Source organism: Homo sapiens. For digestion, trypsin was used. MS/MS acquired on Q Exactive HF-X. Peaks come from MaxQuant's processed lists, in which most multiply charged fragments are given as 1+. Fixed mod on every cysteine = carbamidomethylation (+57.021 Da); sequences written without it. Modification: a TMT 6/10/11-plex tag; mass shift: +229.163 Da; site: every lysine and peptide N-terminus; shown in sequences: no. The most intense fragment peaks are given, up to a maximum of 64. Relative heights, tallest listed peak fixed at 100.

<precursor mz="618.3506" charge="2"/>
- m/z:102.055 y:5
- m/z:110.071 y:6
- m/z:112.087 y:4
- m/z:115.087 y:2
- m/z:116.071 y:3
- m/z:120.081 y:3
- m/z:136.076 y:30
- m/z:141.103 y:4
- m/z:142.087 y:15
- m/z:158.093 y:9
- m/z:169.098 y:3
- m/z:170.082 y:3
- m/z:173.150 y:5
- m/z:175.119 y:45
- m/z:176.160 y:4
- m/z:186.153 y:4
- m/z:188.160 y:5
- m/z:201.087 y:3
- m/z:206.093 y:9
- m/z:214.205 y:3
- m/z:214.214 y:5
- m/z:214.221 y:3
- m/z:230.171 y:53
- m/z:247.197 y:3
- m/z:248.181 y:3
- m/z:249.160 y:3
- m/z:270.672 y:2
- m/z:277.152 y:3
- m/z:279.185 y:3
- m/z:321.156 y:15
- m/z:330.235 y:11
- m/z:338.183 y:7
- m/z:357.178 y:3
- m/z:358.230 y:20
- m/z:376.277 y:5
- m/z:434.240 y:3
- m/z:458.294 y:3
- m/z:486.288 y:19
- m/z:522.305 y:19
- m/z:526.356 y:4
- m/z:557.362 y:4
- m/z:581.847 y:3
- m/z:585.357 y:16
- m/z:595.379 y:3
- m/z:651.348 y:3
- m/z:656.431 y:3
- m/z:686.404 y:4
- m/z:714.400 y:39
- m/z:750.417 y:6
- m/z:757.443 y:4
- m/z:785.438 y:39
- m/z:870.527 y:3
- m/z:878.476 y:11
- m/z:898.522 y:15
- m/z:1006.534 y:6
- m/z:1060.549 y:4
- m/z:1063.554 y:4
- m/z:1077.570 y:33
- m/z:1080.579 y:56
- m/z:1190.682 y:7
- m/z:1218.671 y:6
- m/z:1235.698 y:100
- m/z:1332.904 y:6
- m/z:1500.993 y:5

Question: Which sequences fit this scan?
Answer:
1) QQVEALYR	99%

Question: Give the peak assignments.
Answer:
102.055 → imm E
112.087 → imm R-NH3
136.076 → imm Y
158.093 → y1-NH3
175.119 → y1
201.087 → int. EA
230.171 → intact tag
321.156 → y2-NH3
330.235 → a1
338.183 → y2
357.178 → int. QVE
358.230 → b1
434.240 → y3-NH3
458.294 → a2
486.288 → b2
522.305 → y4
557.362 → a3
585.357 → b3
651.348 → y5
686.404 → a4
714.400 → b4
750.417 → y6
757.443 → a5
785.438 → b5
870.527 → a6
878.476 → y7
898.522 → b6
1235.698 → precursor